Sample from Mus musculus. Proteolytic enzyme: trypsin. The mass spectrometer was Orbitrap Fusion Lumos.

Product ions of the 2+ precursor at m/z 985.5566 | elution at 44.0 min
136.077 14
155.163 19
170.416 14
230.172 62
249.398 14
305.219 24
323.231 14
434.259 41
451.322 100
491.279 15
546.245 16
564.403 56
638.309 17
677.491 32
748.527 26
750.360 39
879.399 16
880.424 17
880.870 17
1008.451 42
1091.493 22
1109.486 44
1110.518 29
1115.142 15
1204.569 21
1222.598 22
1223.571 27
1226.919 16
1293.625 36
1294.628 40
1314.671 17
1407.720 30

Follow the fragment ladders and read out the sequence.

The precursor's neutral mass is 1969.099 Da, given m/z 985.5566 and charge 2+.

y ladder, read from the C-terminal end, beginning with water plus a proton (19.018):
y1 451.322: +432.304 = K(+304.21)
y2 564.403: +113.081 = L/I
y3 677.491: +113.088 = L/I
y4 748.527: +71.036 = A
From the final y ion to the whole peptide (MH+): 1221.58 = an unassigned stretch

We read the b series from the N-terminus, starting from a proton (1.007):
b1 434.259: +433.252 = E with the terminal +304.21
b2 491.279: +57.020 = G
b? 750.360: +259.081 = possibly C(+57.02) + V, or M + Q
b? 879.399: +129.039 = E
b? 1008.451: +129.052 = E
b? 1109.486: +101.035 = T
b? 1293.625: +184.139 = possibly A + L/I
Gap from the last b ion to MH+ - H2O: 658.47 = an unassigned stretch

Joining the ladders at b 1109.486 and y 748.527: 113.10 = L/I

These steps get as far as (+304.21)-EG<259.081>EETLALLK(+304.21), leaving the gaps open. I and L are not distinguished.

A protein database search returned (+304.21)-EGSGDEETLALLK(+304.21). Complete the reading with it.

SGD weighs 259.080, for the gap of 259.081.
Total: 1969.086 Da calculated, 1969.099 Da from the precursor.

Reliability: 99%
Assignments:
451.32,y1
564.40,y2
677.49,y3
748.53,y4
434.26,b1
491.28,b2
750.36,b5
879.40,b6
1008.45,b7
1109.49,b8
1222.60,b9
1293.63,b10
1091.49,b8-H2O
1204.57,b9-H2O
1294.63,b10 13C